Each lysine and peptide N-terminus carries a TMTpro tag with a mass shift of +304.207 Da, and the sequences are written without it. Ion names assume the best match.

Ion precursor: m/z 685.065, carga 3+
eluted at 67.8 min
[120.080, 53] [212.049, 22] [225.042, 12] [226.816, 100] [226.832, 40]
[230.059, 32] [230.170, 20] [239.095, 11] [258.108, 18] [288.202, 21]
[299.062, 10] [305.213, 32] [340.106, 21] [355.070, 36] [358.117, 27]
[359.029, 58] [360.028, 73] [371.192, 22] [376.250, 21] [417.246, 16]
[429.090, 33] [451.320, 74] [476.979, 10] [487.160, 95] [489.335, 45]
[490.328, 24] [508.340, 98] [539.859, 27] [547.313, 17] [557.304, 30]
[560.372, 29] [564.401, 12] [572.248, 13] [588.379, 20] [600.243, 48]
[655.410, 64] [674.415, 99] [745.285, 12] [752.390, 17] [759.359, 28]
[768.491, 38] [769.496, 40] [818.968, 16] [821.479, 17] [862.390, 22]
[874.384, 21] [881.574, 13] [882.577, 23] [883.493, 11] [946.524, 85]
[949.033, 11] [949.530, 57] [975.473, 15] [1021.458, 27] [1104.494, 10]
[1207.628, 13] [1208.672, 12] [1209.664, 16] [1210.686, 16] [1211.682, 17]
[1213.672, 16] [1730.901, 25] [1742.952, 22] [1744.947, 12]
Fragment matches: 288.202: y2, 305.213: intact tag, 417.246: y3, 490.328: b3 2+, 539.859: b4 2+, 818.968: b10 2+, 862.390: y8, 883.493: b11 2+, 975.473: y9
Assignment: LKEVLGSEGDEIR
Probability: 90%
Alternatives: none
Modifications: only the fixed ones
Molecular formula: C77[13C]14H155N19[15N]4O29
Cleavages seen: 5 of 12
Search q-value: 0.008
Taxon: Bdellovibrio bacteriovorus
Precursor neutral mass: 2052.173 Da

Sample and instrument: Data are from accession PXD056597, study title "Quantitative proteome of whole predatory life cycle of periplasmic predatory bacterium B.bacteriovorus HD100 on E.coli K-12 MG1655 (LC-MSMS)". Derived from Bdellovibrio bacteriovorus HD100. Conditions of this sample: strain: HD100 and K-12 MG1655; material: cell pellet; genotype: wild type; medium: Ca/HEPES buffer. Cleaved with trypsin. Spectrometer: Orbitrap Fusion Lumos.